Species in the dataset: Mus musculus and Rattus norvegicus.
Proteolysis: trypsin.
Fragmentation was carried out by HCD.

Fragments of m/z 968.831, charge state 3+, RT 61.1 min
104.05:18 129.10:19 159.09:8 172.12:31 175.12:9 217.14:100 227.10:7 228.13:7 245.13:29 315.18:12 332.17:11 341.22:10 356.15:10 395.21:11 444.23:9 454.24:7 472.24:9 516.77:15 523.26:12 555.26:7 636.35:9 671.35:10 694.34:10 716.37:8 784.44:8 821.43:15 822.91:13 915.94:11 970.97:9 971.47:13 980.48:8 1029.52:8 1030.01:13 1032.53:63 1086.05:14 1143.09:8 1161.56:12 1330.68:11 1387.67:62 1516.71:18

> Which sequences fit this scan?
MLSSTTILVQWKEPEEPNGQIQGYR
P(correct): 99%
Competing matches: none in contention

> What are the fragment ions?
{"immonium M": 104.05, "immonium W": 159.09, "y1": 175.12, "a2": 217.14, "int(EP)": 227.10, "int(VQ)": 228.13, "b2": 245.13, "int(WK)": 315.18, "b3": 332.17, "int(LVQ)": 341.22, "int(EPE)": 356.15, "y3": 395.21, "int(WKE)": 444.23, "y9^2+": 516.77, "y4": 523.26, "y5": 636.35, "y12^2+": 694.34, "b7-18": 716.37, "y7": 821.43, "y14^2+": 822.91, "y15^2+": 915.94, "y16-18^2+": 970.97, "y16-17^2+": 971.47, "y17^2+": 1029.52, "y17^2+ isotope": 1030.01, "y9": 1032.53, "y18^2+": 1086.05, "y10": 1161.56, "y23^2+": 1330.68, "y12": 1387.67, "y13": 1516.71}

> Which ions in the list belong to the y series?
y1, y3, y4, y5, y7, y9, y10, y12, y13, y14, y15, y17, y18 and y23.